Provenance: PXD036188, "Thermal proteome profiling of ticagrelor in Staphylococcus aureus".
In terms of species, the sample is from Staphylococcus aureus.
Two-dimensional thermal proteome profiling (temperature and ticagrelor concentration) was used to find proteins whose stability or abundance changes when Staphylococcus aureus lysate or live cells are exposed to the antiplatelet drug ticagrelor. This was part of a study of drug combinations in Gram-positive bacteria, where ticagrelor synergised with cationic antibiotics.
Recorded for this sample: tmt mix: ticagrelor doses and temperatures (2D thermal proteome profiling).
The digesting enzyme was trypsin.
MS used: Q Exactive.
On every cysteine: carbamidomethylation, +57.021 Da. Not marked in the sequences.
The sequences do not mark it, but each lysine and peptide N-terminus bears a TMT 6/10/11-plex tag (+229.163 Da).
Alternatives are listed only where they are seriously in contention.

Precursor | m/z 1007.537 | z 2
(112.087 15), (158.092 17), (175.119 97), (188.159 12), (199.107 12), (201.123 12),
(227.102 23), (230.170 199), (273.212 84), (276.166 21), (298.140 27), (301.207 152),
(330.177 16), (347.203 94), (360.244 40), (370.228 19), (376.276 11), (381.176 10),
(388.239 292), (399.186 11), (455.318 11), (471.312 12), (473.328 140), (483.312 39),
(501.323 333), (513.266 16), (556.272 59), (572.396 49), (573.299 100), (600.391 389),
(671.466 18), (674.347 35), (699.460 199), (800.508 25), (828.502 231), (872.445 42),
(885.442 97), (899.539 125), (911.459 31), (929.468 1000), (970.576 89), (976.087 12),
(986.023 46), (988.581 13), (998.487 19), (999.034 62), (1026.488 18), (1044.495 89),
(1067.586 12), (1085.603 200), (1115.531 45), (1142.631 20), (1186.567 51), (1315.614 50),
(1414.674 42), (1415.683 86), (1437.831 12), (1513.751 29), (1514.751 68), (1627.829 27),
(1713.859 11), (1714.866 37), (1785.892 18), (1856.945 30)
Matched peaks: y1 at 175.119 | y2 at 276.166 | y3 at 347.203 | y5 at 573.299 | y6 at 674.347 | y8 at 872.445 | y9 at 929.468 | y10 at 1044.495 | y11 at 1115.531 | y12 at 1186.567 | y13 at 1315.614 | y14 at 1414.674 | y15 at 1513.751 | y17 at 1713.859 | b1 at 301.207 | b2 at 388.239 | b3 at 501.323 | b4 at 600.391 | b5 at 699.460 | b6 at 828.502 | b7 at 899.539 | b8 at 970.576 | b9 at 1085.603 | b10 at 1142.631 | y1-NH3 at 158.092 | y3-NH3 at 330.177 | y5-NH3 at 556.272 | y9-H2O at 911.459 | y10-H2O at 1026.488 | b2-H2O at 370.228 | b3-H2O at 483.312 | b9-H2O at 1067.586 | a1 at 273.212 | a2 at 360.244 | a3 at 473.328 | a4 at 572.396 | a5 at 671.466 | a6 at 800.508 | int PT at 199.107 | int SI at 201.123 | int PE at 227.102 | int PEA at 298.140 | int TPEA at 399.186 | imm. R-NH3 at 112.087 | cleaved tag at 230.170
Peptide matches:
  ASIVVEAAN(+0.98)GPTTPEATR: almost certain
PTMs: deamidation on N9
Calculated mass: 2013.0581 Da
Cleavages seen: 15 of 17
Protein match: NAD-specific glutamate dehydrogenase (gluD, Q99VD0)
Species: Staphylococcus aureus
Precursor neutral mass: 2013.059 Da
Order not shown by the fragments: P11-T12, P14-E15